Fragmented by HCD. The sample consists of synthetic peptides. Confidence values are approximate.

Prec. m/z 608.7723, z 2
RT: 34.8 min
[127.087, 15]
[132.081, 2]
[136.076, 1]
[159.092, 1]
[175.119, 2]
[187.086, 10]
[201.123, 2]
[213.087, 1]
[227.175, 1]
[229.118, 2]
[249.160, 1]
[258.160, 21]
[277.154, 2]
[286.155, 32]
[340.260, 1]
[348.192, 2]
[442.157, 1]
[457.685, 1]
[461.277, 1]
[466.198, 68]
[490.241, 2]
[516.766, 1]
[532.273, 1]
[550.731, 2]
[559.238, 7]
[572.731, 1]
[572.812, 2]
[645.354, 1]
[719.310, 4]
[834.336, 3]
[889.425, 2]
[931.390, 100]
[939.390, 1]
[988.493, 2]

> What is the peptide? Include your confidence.
VWPDNDWER
P(correct): 99%

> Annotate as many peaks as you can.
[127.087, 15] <none>
[132.081, 2] <none>
[136.076, 1] <none>
[159.092, 1] <W immonium>
[175.119, 2] <y1>
[187.086, 10] <none>
[201.123, 2] <none>
[213.087, 1] <int. PD>
[227.175, 1] <none>
[229.118, 2] <none>
[249.160, 1] <none>
[258.160, 21] <a2>
[277.154, 2] <none>
[286.155, 32] <b2>
[340.260, 1] <none>
[348.192, 2] <none>
[442.157, 1] <int. PDND>
[457.685, 1] <y7-NH3^2>
[461.277, 1] <none>
[466.198, 68] <y7^2>
[490.241, 2] <y3>
[516.766, 1] <none>
[532.273, 1] <none>
[550.731, 2] <none>
[559.238, 7] <y8^2>
[572.731, 1] <none>
[572.812, 2] <none>
[645.354, 1] <none>
[719.310, 4] <y5>
[834.336, 3] <y6>
[889.425, 2] <none>
[931.390, 100] <y7>
[939.390, 1] <none>
[988.493, 2] <none>

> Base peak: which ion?
m/z: 931.390 | Ion: y7 | Description: the last 7 residues (PDNDWER), charge 1+

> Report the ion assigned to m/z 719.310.
Assignment for m/z 719.310: y5, i.e. the last 5 residues (NDWER), charge 1+.

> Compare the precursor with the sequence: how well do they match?
Calc. m/z 608.7727, error -0.7 ppm.